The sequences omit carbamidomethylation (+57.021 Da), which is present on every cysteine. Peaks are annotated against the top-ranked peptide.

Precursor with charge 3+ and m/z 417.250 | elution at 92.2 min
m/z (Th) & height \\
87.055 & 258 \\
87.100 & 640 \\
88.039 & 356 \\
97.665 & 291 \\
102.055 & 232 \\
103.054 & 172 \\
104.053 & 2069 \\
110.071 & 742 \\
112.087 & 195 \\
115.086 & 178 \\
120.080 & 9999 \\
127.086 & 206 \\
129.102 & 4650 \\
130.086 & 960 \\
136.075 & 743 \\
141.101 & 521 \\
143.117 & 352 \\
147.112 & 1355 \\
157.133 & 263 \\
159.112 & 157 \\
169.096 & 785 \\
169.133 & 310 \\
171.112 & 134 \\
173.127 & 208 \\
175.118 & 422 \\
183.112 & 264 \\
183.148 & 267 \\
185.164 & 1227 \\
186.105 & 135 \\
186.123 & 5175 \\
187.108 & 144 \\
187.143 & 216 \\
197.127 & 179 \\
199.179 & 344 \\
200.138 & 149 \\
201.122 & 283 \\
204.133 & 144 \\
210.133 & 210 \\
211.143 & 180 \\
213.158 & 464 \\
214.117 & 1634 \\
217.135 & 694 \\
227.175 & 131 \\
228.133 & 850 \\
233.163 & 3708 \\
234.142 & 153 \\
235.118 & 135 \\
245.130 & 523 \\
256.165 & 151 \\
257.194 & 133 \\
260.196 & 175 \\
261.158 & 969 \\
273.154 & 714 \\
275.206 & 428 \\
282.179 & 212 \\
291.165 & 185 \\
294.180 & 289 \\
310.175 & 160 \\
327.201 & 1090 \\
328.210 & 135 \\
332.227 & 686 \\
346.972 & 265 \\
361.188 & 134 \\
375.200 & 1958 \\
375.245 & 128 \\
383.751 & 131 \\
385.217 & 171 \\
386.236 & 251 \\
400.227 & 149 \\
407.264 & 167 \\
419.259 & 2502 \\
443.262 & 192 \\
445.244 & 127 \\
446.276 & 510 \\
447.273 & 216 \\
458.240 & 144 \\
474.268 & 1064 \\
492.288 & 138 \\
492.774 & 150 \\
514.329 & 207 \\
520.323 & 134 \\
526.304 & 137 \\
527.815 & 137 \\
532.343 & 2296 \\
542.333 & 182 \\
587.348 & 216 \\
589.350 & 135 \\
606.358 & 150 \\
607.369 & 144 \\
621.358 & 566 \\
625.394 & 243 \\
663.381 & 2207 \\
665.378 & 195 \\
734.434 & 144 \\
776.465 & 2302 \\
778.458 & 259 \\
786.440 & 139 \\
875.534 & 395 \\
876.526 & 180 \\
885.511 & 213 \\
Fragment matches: 87.055: N immonium | 104.053: M immonium | 120.080: F immonium | 129.102: y1-H2O | 130.086: y1-NH3 | 147.112: y1 | 173.127: int. LS-CO | 183.112: int. LS-H2O | 185.164: int. VL-CO | 186.123: int. GK | 200.138: int. IN-CO | 201.122: int. LS | 210.133: y4^2 | 213.158: int. VL | 214.117: int. NV | 217.135: int. LM-CO | 228.133: int. IN | 233.163: a2 | 245.130: int. LM | 257.194: y2-H2O | 261.158: b2 | 273.154: int. SGK | 275.206: y2 | 327.201: int. INV | 332.227: y3 | 375.200: b3 | 386.236: int. LSGK | 419.259: y4 | 445.244: int. LMLS | 446.276: a4 | 458.240: int. NVLM | 474.268: b4 | 514.329: y5-H2O | 532.343: y5 | 587.348: b5 | 663.381: y6 | 776.465: y7 | 875.534: y8
ID: FINVLMLSGKK [near certain, 99%]
Modified residues: none | Intensity explained: 78% | Bond coverage: 9 of 10 | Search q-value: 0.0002 | Residues whose order the peaks leave open: F1-I2

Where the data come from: Digestion: trypsin. Recorded with HCD fragmentation (instrument: Q Exactive Plus).